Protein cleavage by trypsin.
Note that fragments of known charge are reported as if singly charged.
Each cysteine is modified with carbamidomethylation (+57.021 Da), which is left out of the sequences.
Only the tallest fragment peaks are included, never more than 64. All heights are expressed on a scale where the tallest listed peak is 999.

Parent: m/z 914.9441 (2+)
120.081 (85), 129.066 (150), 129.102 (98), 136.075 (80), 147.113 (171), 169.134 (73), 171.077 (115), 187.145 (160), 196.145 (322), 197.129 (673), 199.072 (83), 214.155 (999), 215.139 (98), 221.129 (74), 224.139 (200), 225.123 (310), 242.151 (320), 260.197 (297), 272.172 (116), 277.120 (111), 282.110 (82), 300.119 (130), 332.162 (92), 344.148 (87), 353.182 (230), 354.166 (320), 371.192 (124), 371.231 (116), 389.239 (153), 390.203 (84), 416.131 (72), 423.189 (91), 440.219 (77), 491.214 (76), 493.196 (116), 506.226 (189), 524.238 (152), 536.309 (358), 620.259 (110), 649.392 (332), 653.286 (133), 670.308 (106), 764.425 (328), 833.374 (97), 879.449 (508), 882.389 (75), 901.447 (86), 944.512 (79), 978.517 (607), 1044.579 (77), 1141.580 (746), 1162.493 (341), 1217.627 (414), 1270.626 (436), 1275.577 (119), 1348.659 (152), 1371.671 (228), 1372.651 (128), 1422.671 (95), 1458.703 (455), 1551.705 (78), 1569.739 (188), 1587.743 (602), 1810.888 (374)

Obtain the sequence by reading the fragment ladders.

The precursor m/z of 914.9441 at charge 2+ translates to a neutral mass of 1827.874 Da.

We read the y series from the C-terminus, starting from water plus a proton (19.018):
y1 147.113: +128.095 = K
y2 260.197: +113.084 = L/I
y3 389.239: +129.042 = E
y4 536.309: +147.070 = F
y5 649.392: +113.083 = L/I
y6 764.425: +115.033 = D
y7 879.449: +115.024 = D
y8 978.517: +99.068 = V
y9 1141.580: +163.063 = Y
y10 1270.626: +129.046 = E
y11 1371.671: +101.045 = T
y12 1458.703: +87.032 = S
y13 1587.743: +129.040 = E
From the final y ion to the full peptide (MH+): 241.14 = a gap that could be L/I + Q

b ladder from the N-terminus, baseline proton = 1.007:
b2 242.151: +241.144 = a gap that could be L/I + Q
b3 371.192: +129.041 = E

Combined: {241.144}ESTEYVDDLFELK. These steps give only the mass of each gap. Leu and Ile weigh the same, so both are written L.

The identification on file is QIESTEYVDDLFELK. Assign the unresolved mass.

QI weighs 241.143, for the gap of 241.144.
Total: 1827.878 Da calculated, 1827.874 Da from the precursor.

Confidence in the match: almost certain, 99%
Peak labels:
- y1 +K, 147.113
- y2 +L, 260.197
- y3 +E, 389.239
- y4 +F, 536.309
- y5 +L, 649.392
- y6 +D, 764.425
- y7 +D, 879.449
- y8 +V, 978.517
- y9 +Y, 1141.580
- y10 +E, 1270.626
- y11 +T, 1371.671
- y12 +S, 1458.703
- y13 +E, 1587.743
- b2 +QI, 242.151
- b3 +E, 371.192
- y1-H2O, 129.102
- y3-H2O, 371.231
- y13-H2O, 1569.739
- b2-H2O, 224.139
- b2-NH3, 225.123
- b3-H2O, 353.182
- b3-NH3, 354.166
- b6-H2O, 670.308
- b7-H2O, 833.374
- b10-H2O, 1162.493
- b11-H2O, 1275.577
- b13-H2O, 1551.705
- a2, 214.155
- internal-FE, 277.120
- internal-DDL, 344.148
- internal-LFE, 390.203
- internal-DDLF, 491.214
- internal-YVDD, 493.196
- immonium F, 120.081
- immonium Y, 136.075